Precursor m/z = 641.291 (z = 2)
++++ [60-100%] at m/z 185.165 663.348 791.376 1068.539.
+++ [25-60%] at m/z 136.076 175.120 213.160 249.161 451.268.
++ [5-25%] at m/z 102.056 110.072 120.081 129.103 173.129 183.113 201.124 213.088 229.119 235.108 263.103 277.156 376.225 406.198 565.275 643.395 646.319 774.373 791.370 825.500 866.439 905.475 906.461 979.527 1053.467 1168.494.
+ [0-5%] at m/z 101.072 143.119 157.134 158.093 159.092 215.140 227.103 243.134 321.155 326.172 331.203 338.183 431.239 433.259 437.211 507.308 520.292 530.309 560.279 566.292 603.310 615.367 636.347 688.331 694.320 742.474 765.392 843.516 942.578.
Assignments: 175.120 = y1 +R, 437.211 = y3 +FD, 565.275 = y4 +Q, 694.320 = y5 +E, 791.370 = y6 +P, 1053.467 = y8 +FD, 1168.494 = y9 +D, 229.119 = b2 +ID, 158.093 = y1-NH3, 201.124 = a2, 101.072 = imm Q, 102.056 = imm E, 120.081 = imm F
Top hit: IDFDPEQFDR
Confidence: 99%
Alternatives: n/a
Monoisotopic mass: 1280.5673 Da
Backbone bonds with an ion: 7 of 9
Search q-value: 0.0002
Protein: Flavin reductase like domain protein (SRIMR7_36405, A0ABY3ZCY3)
Organism: Streptomyces rimosus
Observed mass: 1280.567 Da
Order not fixed by the main ion series: F3-D4, F8-D9

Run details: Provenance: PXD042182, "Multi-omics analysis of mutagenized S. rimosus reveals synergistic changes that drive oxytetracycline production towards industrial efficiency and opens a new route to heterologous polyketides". The sample was sourced from Streptomyces rimosus subsp. rimosus. The sample: material: cells. Peptides were generated by digestion with trypsin. Analysis was carried out on Q Exactive HF. Peaks come from MaxQuant's processed lists, in which most multiply charged fragments are given as 1+.